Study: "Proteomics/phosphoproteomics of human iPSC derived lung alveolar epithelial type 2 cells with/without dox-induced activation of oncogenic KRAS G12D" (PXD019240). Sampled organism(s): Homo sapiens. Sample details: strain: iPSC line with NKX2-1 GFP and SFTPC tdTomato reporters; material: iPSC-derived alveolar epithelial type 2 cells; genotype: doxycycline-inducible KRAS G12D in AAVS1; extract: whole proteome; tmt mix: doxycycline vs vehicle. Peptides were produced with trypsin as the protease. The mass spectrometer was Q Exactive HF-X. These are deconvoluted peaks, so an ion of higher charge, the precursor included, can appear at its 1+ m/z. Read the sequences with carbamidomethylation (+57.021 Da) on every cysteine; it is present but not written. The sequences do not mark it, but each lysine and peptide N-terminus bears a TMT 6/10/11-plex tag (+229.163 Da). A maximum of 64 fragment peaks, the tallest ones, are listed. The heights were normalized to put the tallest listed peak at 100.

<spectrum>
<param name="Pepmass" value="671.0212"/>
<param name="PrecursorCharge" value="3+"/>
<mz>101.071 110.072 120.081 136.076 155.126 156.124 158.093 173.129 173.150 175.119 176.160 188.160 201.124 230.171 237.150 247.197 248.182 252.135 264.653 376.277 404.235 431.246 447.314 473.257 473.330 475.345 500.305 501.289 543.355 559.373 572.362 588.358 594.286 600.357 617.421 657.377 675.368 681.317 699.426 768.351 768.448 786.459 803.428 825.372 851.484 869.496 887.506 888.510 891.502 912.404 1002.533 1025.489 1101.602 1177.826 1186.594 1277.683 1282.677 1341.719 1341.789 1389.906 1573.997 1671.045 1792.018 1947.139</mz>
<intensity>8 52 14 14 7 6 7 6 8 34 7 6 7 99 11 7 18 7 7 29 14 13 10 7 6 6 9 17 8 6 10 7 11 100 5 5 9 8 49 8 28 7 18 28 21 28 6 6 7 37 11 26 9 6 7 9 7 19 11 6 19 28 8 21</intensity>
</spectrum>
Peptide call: SSPVVSTVLSGSSGSSSTR
Confidence: firm, 99%
Mods: only the fixed ones; Elemental formula: C79[13C]4H144N23[15N]O33; Calculated mass: 2010.0432 Da; Precursor mass error: -0.7 ppm; Bond coverage: 13 of 18; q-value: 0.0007; Precursor neutral mass: 2010.042 Da; Residues whose order the peaks leave open: S1-S2, G14-T18
What each peak is: 175.12 = y1+, 594.29 = y6+, 681.32 = y7+, 768.35 = y8+, 825.37 = y9+, 912.40 = y10+, 1025.49 = y11+, 404.24 = b2+, 501.29 = b3+, 600.36 = b4+, 699.43 = b5+, 786.46 = b6+, 887.51 = b7+, 158.09 = y1-NH3+, 768.45 = b6-H2O+, 869.50 = b7-H2O+, 572.36 = a4+, 230.17 = cleaved tag, 888.51 = b7+ isotope